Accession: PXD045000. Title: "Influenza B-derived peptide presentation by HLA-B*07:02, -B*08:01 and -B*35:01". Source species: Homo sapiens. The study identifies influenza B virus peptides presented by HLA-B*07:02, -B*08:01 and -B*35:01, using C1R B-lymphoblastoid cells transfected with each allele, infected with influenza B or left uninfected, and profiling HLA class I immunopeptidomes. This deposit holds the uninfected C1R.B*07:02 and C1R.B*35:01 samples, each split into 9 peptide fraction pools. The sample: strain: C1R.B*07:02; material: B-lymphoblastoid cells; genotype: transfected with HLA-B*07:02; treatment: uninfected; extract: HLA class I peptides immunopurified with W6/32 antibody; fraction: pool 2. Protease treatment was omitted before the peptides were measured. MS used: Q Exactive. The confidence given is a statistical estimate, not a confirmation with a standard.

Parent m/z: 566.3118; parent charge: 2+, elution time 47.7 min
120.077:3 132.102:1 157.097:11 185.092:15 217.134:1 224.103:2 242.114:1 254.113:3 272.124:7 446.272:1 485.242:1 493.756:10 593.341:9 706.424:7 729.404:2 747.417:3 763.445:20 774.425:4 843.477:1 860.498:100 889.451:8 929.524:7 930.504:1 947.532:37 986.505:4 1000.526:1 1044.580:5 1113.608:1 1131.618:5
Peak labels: 132.102 is y1; 157.097 is a2; 185.092 is b2; 224.103 is int SPG-H2O; 242.114 is int SPG; 254.113 is b3-H2O; 272.124 is b3; 446.272 is y4; 593.341 is y5; 706.424 is y6; 763.445 is y7; 843.477 is y8-NH3; 860.498 is y8; 929.524 is y9-H2O; 930.504 is y9-NH3; 947.532 is y9; 1000.526 is b10; 1044.580 is y10; 1131.618 is parent
Top candidate: SPSPGLFRASL
ID confidence: 99%
Also possible: none
Chemical formula: C51H82N14O15
Error: +0.6 ppm
Matched intensity: 86%
Bond coverage: 8 of 10
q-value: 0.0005
Source protein: Claspin (CLSPN, Q9HAW4)
Location: 808-818
Measured neutral mass: 1130.609 Da